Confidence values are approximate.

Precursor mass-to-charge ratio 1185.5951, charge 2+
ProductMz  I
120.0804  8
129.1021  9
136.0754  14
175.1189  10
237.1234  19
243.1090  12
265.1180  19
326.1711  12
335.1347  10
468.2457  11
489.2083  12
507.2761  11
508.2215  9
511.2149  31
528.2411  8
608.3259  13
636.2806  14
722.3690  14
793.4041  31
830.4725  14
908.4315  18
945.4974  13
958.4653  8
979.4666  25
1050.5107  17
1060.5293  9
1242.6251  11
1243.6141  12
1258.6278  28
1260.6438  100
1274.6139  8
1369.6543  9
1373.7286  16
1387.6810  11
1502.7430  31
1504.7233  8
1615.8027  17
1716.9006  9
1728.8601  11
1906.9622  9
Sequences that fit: not identified
Precursor neutral mass: 2369.176 Da

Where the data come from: This one is from Prevotella intermedia ATCC 25611 = DSM 20706. Sample details: strain: ATCC 25611; medium: brain-heart infusion and tryptic soy broth with hemin, vitamin K and cysteine; time: 24 h growth. The protease here was trypsin. Mass spectrometer: Orbitrap Fusion Lumos.